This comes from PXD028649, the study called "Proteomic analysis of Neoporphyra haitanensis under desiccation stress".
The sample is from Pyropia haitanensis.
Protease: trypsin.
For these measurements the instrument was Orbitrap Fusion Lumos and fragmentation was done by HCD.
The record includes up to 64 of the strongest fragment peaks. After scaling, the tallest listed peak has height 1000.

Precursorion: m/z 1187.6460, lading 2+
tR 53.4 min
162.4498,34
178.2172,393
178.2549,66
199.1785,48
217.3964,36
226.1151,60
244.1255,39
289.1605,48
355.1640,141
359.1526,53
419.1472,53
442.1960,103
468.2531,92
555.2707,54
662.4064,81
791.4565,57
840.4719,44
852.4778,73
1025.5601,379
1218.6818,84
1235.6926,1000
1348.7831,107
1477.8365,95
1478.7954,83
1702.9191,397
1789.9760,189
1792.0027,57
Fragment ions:
- 289.1605: y2 +NR
- 662.4064: y5 +FLI
- 791.4565: y6 +E
- 1025.5601: y8 +PH
- 1235.6926: y10 +PL
- 1348.7831: y11 +I
- 1477.8365: y12 +E
- 1702.9191: y14 +PQ
- 1789.9760: y15 +S
- 1218.6818: y10-NH3
- 468.2531: b5-H2O
- 199.1785: a2
- 355.1640: int PQE
- 442.1960: int SPQE
Peptide call: LLDSGVSPQEIPLPHEFLINR
Est. probability: 90%
Other contenders: none
Mods: none
Formula: C108H172N28O32
Mass error: +3.5 ppm
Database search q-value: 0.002
Order not shown by the fragments: L1-V6, P8-Q9, P12-L13, P14-H15, F17-I19, N20-R21